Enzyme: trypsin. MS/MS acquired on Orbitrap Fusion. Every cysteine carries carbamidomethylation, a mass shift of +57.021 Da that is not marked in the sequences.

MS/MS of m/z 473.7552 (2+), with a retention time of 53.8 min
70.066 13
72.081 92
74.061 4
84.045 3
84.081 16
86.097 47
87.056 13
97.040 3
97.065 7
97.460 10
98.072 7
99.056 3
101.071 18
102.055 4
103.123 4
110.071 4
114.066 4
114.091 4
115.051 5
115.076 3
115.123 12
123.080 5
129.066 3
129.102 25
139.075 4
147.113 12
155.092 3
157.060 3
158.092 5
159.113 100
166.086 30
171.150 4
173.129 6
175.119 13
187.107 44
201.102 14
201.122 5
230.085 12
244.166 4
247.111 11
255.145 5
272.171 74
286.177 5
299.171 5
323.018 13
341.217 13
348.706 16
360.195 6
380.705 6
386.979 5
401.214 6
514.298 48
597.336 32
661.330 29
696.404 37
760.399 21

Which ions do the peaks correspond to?
mz,ion
175.119,y1
272.171,y2
401.214,y3
514.298,y4
661.330,y5
760.399,y6
380.705,y6^2
187.107,b2
286.177,b3
158.092,y1-NH3
255.145,y2-NH3
597.336,y5-CH4SO
696.404,y6-CH4SO
348.706,y6-CH4SO^2
159.113,a2
247.111,int(VM[Oxidation])
360.195,int(VM[Oxidation]L)
70.066,P immonium
72.081,V immonium
84.045,E-H2O immonium
86.097,L/I immonium
102.055,E immonium

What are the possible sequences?
SVVM[Oxidation]LEPR
Confidence in the match: confident
Other contenders: none

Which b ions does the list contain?
b2 and b3.

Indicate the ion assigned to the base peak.
For m/z 159.113, the assignment is a2: the first 2 residues (SV), charge 1+, minus CO.